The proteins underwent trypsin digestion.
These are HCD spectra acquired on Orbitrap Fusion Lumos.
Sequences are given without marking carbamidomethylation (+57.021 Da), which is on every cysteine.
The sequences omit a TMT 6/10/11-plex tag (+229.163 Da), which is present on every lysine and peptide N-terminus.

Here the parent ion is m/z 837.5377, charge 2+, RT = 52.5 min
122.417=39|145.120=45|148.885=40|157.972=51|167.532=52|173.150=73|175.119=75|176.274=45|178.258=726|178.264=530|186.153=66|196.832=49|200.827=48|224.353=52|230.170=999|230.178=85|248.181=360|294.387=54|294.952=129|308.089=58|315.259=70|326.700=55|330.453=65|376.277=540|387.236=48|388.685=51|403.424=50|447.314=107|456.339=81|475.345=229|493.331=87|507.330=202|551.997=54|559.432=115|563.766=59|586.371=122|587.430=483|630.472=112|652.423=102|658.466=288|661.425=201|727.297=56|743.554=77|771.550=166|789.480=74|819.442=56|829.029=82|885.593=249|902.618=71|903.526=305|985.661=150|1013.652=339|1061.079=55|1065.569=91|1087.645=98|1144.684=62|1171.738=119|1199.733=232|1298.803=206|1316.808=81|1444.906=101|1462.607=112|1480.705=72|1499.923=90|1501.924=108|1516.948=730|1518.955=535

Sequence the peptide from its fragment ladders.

The neutral mass is 1673.061 Da for the 2+ precursor at m/z 837.5377.

The y ladder begins at 19.018 (water plus a proton) and is read from the C-terminus:
y1 376.277: +357.259 = K(+229.16)
y2 475.345: +99.068 = V
y3 661.425: +186.080 = W
y4 789.480: +128.055 = Q
y5 903.526: +114.046 = N
y7 1087.645: +184.119 = a gap that could be A + L/I
Step from the final y ion to the whole peptide (MH+): 586.42 = K(+229.16) with the terminal +229.16

b ions: N-terminus first, starting mass one proton (1.007):
b1 587.430: +586.423 = K(+229.16) with the terminal +229.16
b2 658.466: +71.036 = A
b3 771.550: +113.084 = L/I
b4 885.593: +114.043 = N
b5 1013.652: +128.059 = Q
b6 1199.733: +186.081 = W
b7 1298.803: +99.070 = V
Remaining mass between the last b ion and MH+ - H2O: 357.25 = K(+229.16)

Record: peptide KAINQWVK, matched; mass 1673.060 Da, calculated. Caveat: nothing in these steps tells L from I.

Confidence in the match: 0.99
Fragment annotation: 230.170 -> intact tag | 376.277 -> y1 | 587.430 -> b1 | 1013.652 -> b5 | 903.526 -> y5 | 658.466 -> b2 | 885.593 -> b4 | 1199.733 -> b6 | 475.345 -> y2 | 1298.803 -> b7 | 507.330 -> b5++ | 661.425 -> y3 | 771.550 -> b3 | 985.661 -> a5 | 1171.738 -> a6 | 559.432 -> a1 | 630.472 -> a2 | 1087.645 -> y7 | 829.029 -> parent-NH3++ | 743.554 -> a3 | 789.480 -> y4